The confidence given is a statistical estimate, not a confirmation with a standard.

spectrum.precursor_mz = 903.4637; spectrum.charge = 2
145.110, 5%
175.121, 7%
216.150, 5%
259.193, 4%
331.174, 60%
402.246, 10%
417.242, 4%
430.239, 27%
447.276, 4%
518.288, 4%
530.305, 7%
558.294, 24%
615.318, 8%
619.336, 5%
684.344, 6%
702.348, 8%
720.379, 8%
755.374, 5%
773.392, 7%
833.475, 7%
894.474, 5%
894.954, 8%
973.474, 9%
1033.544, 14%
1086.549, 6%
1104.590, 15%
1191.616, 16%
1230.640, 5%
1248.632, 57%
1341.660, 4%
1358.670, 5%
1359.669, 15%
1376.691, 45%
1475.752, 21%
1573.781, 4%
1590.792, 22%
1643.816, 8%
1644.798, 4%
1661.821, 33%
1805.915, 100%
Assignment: [+144.1021]-ADVQGSAEALTTTLER
Confidence in the match: 99%
Mods: an iTRAQ 4-plex tag on the N-terminus
Elemental formula: C72[13C]3H128N21[15N]O29
Calculated monoisotopic mass: 1804.9289 Da
Mass error: -8.9 ppm
Share of listed intensity explained: 91%
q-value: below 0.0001
From protein: Translation initiation factor IF-2 (infB, B7J4D4)
Protein positions: 681-696
Species: Acidithiobacillus ferrooxidans
Order not shown by the fragments: E8-A9, L14-E15
Peak identities: {"145.11": "tag ion", "175.12": "y(1)", "216.15": "b(1)", "331.17": "b(2)", "402.25": "a(3)", "417.24": "y(3)", "430.24": "b(3)", "518.29": "y(4)", "530.31": "a(4)", "558.29": "b(4)", "615.32": "b(5)", "619.34": "y(5)", "684.34": "b(6)-H2O", "702.35": "b(6)", "720.38": "y(6)", "755.37": "b(7)-H2O", "773.39": "b(7)", "833.48": "y(7)", "894.47": "p-H2O^2", "894.95": "p-NH3^2", "973.47": "b(9)", "1033.54": "y(9)", "1086.55": "b(10)", "1104.59": "y(10)", "1191.62": "y(11)", "1230.64": "y(12)-H2O", "1248.63": "y(12)", "1358.67": "y(13)-H2O", "1359.67": "y(13)-NH3", "1376.69": "y(13)", "1475.75": "y(14)", "1573.78": "y(15)-NH3", "1590.79": "y(15)", "1805.92": "p"}

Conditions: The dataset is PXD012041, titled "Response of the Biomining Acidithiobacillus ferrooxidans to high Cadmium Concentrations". Organism: Acidithiobacillus ferrooxidans ATCC 53993. Recorded for this sample: strain: ATCC 53993; material: cells; itraq mix: control (114), adapted to 100 mM CdSO4 (115), 60 min shock in 75 mM CdSO4 (116). The digesting enzyme was trypsin. The instrument used was TripleTOF 5600.